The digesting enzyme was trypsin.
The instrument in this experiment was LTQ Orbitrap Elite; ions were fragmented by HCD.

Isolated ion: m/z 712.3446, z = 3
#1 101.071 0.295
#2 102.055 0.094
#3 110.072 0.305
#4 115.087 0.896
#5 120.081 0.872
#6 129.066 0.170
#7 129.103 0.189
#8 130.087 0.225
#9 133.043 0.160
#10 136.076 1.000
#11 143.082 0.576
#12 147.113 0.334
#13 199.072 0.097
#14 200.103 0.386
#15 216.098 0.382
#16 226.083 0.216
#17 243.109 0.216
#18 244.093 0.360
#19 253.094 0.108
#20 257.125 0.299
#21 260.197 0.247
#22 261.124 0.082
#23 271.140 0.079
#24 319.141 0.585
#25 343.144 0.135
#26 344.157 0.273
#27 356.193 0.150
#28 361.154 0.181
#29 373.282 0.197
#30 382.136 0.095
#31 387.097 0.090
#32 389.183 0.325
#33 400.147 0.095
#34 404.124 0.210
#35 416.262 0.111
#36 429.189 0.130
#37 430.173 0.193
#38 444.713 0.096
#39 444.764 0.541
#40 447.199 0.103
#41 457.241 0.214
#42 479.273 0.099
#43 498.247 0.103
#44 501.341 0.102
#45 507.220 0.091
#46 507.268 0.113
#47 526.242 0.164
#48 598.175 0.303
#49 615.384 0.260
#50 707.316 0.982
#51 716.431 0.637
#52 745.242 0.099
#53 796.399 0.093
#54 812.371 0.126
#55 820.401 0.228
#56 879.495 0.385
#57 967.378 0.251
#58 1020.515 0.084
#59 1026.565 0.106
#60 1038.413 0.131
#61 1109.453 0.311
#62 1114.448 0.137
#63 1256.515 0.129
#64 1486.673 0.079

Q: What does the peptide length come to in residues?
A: 19 residues.

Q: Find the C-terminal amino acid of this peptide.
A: The residue is lysine (K).

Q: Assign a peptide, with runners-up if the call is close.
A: AAGAQIHN[Deamidated]DDDFYTNQLIK
Posterior probability: 0.85

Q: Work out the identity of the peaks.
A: immonium Y = 136.076; a2 = 115.087; immonium F = 120.081; y6 = 716.431; b2 = 143.082; b3 = 200.103; y7 = 879.495; internal TN = 216.098; y1 = 147.113; b11 = 1109.453; immonium H = 110.072; internal GAQ = 257.125; immonium Q = 101.071; internal TNQ = 344.157; y5 = 615.384; y2 = 260.197; y1-NH3 = 130.087; internal NQ = 243.109; internal TNQL = 457.241; y3 = 373.282; y1-H2O = 129.103; internal AG = 129.066; internal NQL = 356.193; b12 = 1256.515; y13++ = 812.371; internal HN[Deamidated] = 253.094; y8 = 1026.565; y4 = 501.341; internal YTNQ = 507.220; b4 = 271.140; y12 = 1486.673